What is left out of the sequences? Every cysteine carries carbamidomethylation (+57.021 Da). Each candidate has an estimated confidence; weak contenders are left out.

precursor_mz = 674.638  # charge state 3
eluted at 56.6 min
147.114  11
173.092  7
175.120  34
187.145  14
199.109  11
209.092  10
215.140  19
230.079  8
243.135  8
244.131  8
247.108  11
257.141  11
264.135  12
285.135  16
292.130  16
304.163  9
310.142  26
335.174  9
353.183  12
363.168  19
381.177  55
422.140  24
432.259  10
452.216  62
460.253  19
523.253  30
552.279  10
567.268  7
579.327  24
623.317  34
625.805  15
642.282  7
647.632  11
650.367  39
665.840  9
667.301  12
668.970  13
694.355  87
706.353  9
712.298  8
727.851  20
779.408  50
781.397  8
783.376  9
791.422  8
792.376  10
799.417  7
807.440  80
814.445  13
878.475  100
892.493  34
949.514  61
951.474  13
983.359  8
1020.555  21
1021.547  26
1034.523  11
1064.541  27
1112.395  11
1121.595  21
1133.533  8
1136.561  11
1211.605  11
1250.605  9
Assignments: 175.12 (y1+ +R), 304.16 (y2+ +E), 432.26 (y3+ +K), 579.33 (y4+ +F), 650.37 (y5+ +A), 779.41 (y6+ +E), 892.49 (y7+ +L), 1136.56 (y9+ +DE), 1250.61 (y10+ +N), 625.81 (y10++), 727.85 (y12++ +GF), 792.38 (y13++ +E), 292.13 (b2+ +QY), 783.38 (y13-H2O++), 422.14 (b3-NH3+), 983.36 (b8-H2O+), 1112.40 (b9-H2O+), 264.14 (a2+)
Hits:
#1 QYM[Oxidation]EGFNDELEAFKER, secure
Modifications: oxidation on M3
Calculated monoisotopic mass: 2020.8837 Da
Share of listed intensity explained: 26%
Bond coverage: 12 of 15
From protein: Hsp90 co-chaperone Cdc37 (CDC37, Q16543)
Protein positions: 247-262
Taxon: Homo sapiens
Observed mass: 2020.892 Da
Stretches of unproven order: Q1-Y2, G5-F6, D8-E9

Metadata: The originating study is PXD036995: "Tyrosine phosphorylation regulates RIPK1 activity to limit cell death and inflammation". Organism: Homo sapiens. Recorded for this sample: strain: HEK293T; material: cells; genotype: overexpression of Flag-tagged human RIPK1; treatment: anti-Flag pull-down of Flag-RIPK1; extract: anti-Flag immunoprecipitate, in-gel tryptic digest. Digestion: trypsin. These are HCD spectra acquired on Orbitrap Fusion.